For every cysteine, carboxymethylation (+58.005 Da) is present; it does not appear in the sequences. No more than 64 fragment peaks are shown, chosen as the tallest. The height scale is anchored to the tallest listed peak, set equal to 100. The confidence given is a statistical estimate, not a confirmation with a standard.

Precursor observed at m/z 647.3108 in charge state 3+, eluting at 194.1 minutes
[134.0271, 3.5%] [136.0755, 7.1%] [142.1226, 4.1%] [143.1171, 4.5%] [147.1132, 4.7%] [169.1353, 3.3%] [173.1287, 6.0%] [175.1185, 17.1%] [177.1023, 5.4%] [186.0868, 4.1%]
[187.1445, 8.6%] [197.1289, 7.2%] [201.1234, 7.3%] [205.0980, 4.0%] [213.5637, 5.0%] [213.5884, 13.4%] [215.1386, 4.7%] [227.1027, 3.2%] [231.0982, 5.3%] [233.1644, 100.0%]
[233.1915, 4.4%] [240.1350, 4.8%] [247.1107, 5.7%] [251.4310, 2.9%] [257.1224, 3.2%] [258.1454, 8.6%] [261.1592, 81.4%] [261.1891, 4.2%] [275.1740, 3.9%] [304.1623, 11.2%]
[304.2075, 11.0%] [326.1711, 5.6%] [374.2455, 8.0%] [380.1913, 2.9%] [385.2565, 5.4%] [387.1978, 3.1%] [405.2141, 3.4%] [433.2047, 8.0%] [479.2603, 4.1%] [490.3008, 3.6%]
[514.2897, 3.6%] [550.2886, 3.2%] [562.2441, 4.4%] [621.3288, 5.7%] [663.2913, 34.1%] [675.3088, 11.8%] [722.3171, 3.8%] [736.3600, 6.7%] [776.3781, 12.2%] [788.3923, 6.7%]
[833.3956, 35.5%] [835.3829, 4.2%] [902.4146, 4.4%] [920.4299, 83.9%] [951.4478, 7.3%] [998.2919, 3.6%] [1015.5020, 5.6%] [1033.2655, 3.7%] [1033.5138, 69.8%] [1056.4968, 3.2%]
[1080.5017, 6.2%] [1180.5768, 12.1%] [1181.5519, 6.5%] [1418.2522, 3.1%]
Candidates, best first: {"GFIKDCPSGQLDAAGFQK": "90%"}
Theoretical neutral mass: 1938.9146 Da
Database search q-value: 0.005
Protein's organism: Mus musculus
Observed mass: 1938.911 Da
Order not fixed by the main ion series: G1-F2, I3-C6, P7-L11, G15-F16
Ions assigned:
y1	147.1132
a2	177.1023
b2	205.0980
y4^2+	240.1350
y2-17	258.1454
y2	275.1740
y3-17	405.2141
y4	479.2603
y5	550.2886
y6	621.3288
b6	722.3171
y7	736.3600
b16^2+	833.3956
Likely interfering peptide: IFLSGITEEER [z=2] - y1 175.1185, b2 261.1592, y2 304.1623, b3 374.2455, y3 433.2047, y4 562.2441, y5 663.2913, y6 776.3781, y8 920.4299, y9 1033.5138

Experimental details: The study covers Callithrix jacchus and Mus musculus. Experimental condition: health: normal; time: adult; extract: postsynaptic density fraction. The sample was digested using trypsin. The instrument in this experiment was Q Exactive HF-X; ions were fragmented by HCD.